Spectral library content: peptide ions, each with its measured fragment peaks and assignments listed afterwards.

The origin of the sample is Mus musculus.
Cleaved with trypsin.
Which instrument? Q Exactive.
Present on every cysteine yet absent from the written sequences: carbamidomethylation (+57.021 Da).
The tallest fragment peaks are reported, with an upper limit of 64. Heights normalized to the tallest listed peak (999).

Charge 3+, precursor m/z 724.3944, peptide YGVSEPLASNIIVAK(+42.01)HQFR
102.985 42
127.087 39
129.102 196
133.086 44
134.514 27
136.075 444 immonium Y
149.307 28
156.004 46
175.119 127 y1
178.116 28
183.149 252 int PL-CO
186.375 24
187.107 103 int VS
187.143 44
193.097 38 a2
199.071 42 int SE-H2O
199.107 33
211.144 150 int PL
214.118 49
215.139 40
217.081 132 int SE
221.091 549 b2
244.129 52 int GVS
251.175 53
275.138 39
275.812 29
282.181 105 int PLA
305.620 179
320.159 108 b3
355.160 28
356.994 30
358.205 28
386.203 56 int LASN
419.155 41
437.164 52
450.244 37 y3
466.227 42
483.256 59 int PLASN
579.314 38
587.305 281 y4
596.338 214 int PLASNI
598.819 40
602.120 33
677.888 47 y11(2+)
707.374 50
713.903 21
757.407 242 y5
818.968 131
828.447 492 y6
874.483 38 y15-NH3(2+)
926.499 49 y16(2+)
927.513 799 y7
979.076 39
1040.597 999 y8
1045.874 37
1073.056 38
1094.742 35
1153.682 48 y9
1267.727 67 y10
1354.751 367 y11
1410.964 44
1425.793 257 y12
1635.924 715 y14
2126.988 61
Confidence in the match: strong, 90%

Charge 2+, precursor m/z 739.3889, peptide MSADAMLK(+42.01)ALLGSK
101.071 106
104.053 465 immonium M
110.071 458
120.081 594
127.086 385
129.102 759 y1-H2O
136.075 445
143.118 204 immonium K(ac)
146.063 262
147.113 319 y1
157.133 248
171.112 428
175.118 270
185.128 108
187.144 221
191.084 380 a2
197.128 113
200.139 202
201.069 226 b2-H2O
213.159 115
219.079 423 b2
225.159 195
234.145 173 y2
235.107 442
242.149 115
258.108 233 int ADA
258.144 186 int LGS
263.102 243
270.180 837
272.105 372 b3-H2O
274.102 350 int SAD
284.196 102 int LLG
291.166 450 y3
305.648 165
345.140 200 int SADA
383.264 320
404.249 401 y4
405.144 224 b4
454.304 183
458.169 104 b5-H2O
517.333 133 y5
545.313 101
588.371 699 y6
601.855 122
666.377 269
697.360 110
716.463 353
718.380 121
719.430 131
742.444 102
759.472 218
760.372 113
766.409 351
807.924 98
829.549 515
855.533 114
872.550 476
913.477 605
960.584 225
984.513 999
1003.598 139
1074.630 112
1097.597 505
1210.675 189
Confidence in the match: very strong, 99%

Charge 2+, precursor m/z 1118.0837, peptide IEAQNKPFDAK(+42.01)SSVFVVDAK
101.071 21 immonium Q
102.986 40
105.710 20
111.836 20
117.172 38
117.544 21
118.139 18
126.091 89 immonium K(ac)-NH3
129.102 150 y1-H2O
130.086 22 y1-NH3
134.511 52
147.113 95 y1
147.669 22
156.003 24
156.269 20
173.279 20
183.077 25
183.087 24
195.567 20
200.103 35 int AQ
200.139 26 y2-H2O
218.149 271 y2
226.119 49
242.149 22 int AK(+42.01)
243.133 162 b2
247.144 28 int VF
314.146 33 int AQN
314.169 75 b3
329.145 26 int EAQ
331.197 50
333.177 164 y3
336.165 27
337.150 33
360.154 32 int PFD
425.213 31
432.245 163 y4
442.231 101 b4
485.283 108
490.777 26
506.633 25
513.117 26
531.312 60 y5
539.245 30 b5-NH3
556.270 51 b5
613.545 29
655.585 30
664.060 24
678.381 150 y6
684.367 51 b6
711.858 28
864.482 47 y8
874.427 47
925.819 34
951.516 48 y9
1043.512 62 b9
1192.660 89 y11
1227.612 34
1551.807 647 y14
1553.803 52
2218.136 124
2235.168 999 parent
Confidence in the match: very strong, 99%

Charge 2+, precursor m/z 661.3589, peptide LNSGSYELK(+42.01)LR
102.983 14
117.173 17
126.091 35 immonium K(ac)-NH3
129.102 19
131.118 10
134.507 11
136.075 59 immonium Y
155.998 12
175.119 126 y1
183.112 124
193.064 20
200.139 38 a2
202.082 55 int NS
211.107 114 b2-NH3
214.082 13 int SGS-H2O
223.107 14
228.134 233 b2
230.113 10
232.092 18 int SGS
242.367 12
284.196 14 int LK(+42.01)
288.202 79 y2
293.112 17 int YE
297.155 15 b3-H2O
298.139 11 b3-NH3
305.619 33
311.098 15
315.165 35 b3
327.166 18
346.134 12 int NSGS
369.178 12
396.186 18
424.181 17
441.281 14 y3-NH3
452.154 11
458.307 170 y3
465.255 13
539.293 18
559.249 17
560.271 20
571.391 279 y4
682.422 18 y5-H2O
700.433 348 y5
757.922 14
819.460 72
863.497 467 y6
923.455 30
950.526 337 y7
1007.550 433 y8
1052.567 20
1076.571 34 y9-H2O
1094.582 999 y9
1104.565 16
1130.547 68
1191.589 54 y10-NH3
1208.621 135 y10
1219.586 30
Confidence in the match: very strong, 99%